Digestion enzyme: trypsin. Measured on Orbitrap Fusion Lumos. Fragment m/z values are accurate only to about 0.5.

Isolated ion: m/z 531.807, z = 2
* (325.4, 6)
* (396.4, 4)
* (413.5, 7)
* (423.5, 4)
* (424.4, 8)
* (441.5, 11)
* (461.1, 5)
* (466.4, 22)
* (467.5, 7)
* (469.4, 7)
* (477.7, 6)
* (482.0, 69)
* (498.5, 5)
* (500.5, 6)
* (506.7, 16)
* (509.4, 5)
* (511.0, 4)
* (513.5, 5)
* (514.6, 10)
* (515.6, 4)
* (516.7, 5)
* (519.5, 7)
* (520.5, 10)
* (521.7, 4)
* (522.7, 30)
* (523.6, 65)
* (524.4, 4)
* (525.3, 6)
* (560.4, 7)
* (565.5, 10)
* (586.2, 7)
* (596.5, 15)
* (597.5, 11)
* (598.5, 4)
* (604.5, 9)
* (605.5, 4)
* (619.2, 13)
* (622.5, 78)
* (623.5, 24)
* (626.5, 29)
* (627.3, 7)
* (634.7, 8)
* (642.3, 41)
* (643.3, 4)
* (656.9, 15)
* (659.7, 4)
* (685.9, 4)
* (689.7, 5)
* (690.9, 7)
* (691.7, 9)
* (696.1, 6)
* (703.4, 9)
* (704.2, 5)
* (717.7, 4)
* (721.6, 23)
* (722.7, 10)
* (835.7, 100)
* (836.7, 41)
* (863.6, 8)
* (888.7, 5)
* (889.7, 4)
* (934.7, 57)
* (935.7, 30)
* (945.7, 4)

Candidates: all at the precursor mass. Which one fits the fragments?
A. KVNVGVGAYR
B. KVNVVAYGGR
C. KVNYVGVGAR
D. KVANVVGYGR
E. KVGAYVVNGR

Answer: A

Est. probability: 99%
Peaks accounted for: b3-NH3 = 325.4 | a4 = 413.5 | b4-H2O = 423.5 | b4-NH3 = 424.4 | b4 = 441.5 | y4 = 466.4 | y4 M+1 = 467.5 | b5 = 498.5 | y5 = 565.5 | y6 = 622.5 | y6 M+1 = 623.5 | y7 = 721.6 | y7 M+1 = 722.7 | y8 = 835.7 | y8 M+1 = 836.7 | b9 = 888.7 | b9 M+1 = 889.7 | y9 = 934.7 | y9 M+1 = 935.7